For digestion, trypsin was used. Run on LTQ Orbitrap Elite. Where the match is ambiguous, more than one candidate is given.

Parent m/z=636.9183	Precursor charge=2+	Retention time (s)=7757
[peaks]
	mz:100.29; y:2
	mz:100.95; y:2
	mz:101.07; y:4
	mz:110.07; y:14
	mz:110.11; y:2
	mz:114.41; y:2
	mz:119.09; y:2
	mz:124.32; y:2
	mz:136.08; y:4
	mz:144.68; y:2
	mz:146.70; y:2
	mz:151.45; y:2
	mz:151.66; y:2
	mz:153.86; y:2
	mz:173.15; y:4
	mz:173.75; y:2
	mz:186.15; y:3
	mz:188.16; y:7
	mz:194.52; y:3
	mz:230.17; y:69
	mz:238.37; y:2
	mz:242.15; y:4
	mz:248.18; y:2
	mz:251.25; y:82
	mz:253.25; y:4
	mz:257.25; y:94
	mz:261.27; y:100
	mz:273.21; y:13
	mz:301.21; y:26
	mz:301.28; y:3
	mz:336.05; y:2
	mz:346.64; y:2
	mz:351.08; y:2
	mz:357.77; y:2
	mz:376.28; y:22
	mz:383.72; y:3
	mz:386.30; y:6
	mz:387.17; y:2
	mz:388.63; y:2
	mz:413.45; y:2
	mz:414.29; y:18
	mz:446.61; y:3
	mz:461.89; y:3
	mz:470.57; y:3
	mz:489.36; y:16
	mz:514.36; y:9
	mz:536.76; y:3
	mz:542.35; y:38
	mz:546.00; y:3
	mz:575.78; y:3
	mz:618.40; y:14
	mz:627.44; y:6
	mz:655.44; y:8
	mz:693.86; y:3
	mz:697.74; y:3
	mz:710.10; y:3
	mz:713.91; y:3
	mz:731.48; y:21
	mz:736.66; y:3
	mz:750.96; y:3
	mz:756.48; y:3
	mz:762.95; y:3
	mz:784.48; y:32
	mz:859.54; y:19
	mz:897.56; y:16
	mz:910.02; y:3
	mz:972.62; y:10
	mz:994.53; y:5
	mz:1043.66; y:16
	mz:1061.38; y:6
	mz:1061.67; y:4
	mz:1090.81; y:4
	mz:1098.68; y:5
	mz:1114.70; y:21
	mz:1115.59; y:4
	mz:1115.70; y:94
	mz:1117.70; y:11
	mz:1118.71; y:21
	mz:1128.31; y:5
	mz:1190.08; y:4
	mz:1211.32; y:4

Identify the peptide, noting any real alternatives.
(+229.16)-ALQLELK(+229.16) (very high, 99%)

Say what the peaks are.
intact tag 230.17, b3 542.35, b5 784.48, b1 301.21, y1 376.28, y4 731.48, y5 859.54, b2 414.29, b6 897.56, y2 489.36, y3 618.40, a1 273.21, y6 972.62, a3 514.36, b4 655.44, a4 627.44, a2 386.30, Q immonium 101.07, a5 756.48